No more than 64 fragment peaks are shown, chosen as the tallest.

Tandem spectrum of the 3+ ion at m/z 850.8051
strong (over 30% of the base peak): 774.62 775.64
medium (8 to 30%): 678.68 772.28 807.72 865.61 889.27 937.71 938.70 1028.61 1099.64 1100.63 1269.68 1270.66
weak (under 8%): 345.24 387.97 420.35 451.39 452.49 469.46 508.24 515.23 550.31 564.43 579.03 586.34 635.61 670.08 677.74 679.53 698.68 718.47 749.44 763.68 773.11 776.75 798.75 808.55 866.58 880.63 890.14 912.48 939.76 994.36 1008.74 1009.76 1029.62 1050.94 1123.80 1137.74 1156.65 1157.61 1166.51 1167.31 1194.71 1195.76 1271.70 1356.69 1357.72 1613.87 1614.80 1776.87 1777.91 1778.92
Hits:
- [iTRAQ8plex]-DLGQFYAGLSGEAYPIIK[iTRAQ8plex] | 99%
Mods: an iTRAQ 8-plex tag on the N-terminus and an iTRAQ 8-plex tag on K18 | Formula: C105[13C]14H184N26[15N]2O33 | Monoisotopic mass: 2549.3991 Da | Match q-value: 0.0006 | Protein: RCG25289 (Epm2aip1, A6I3J2) | Location: 525-542 | Order taken from the database: L2-Q4, P15-I16
Ion assignments:
m/z 387.97: y4++
m/z 420.35: b1
m/z 451.39: y1
m/z 452.49: y1 13C
m/z 469.46: y5++
m/z 564.43: y2
m/z 635.61: b9++
m/z 670.08: b10-H2O++
m/z 678.68: b10++
m/z 718.47: b4
m/z 772.28: b12++
m/z 774.62: y4
m/z 775.64: y4 13C
m/z 807.72: b13++
m/z 865.61: b5
m/z 866.58: b5 13C
m/z 889.27: b14++
m/z 937.71: y5
m/z 938.70: y5 13C
m/z 1008.74: y6
m/z 1028.61: b6
m/z 1029.62: b6 13C
m/z 1099.64: b7
m/z 1100.63: b7 13C
m/z 1137.74: y7
m/z 1156.65: b8
m/z 1157.61: b8 13C
m/z 1194.71: y8
m/z 1195.76: y8 13C
m/z 1269.68: b9
m/z 1270.66: b9 13C
m/z 1356.69: b10
m/z 1613.87: b13
m/z 1614.80: b13 13C
m/z 1776.87: b14
m/z 1777.91: b14 13C

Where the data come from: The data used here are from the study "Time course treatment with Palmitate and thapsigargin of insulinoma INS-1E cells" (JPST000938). The sample comes from Rattus rattus. Sample conditions: material: INS-1E insulinoma cells; strain: INS-1E. Protease: trypsin. Instrument = LTQ Orbitrap Velos; fragmentation = CID. Low-resolution MS/MS; allow 0.5 m/z on fragment masses.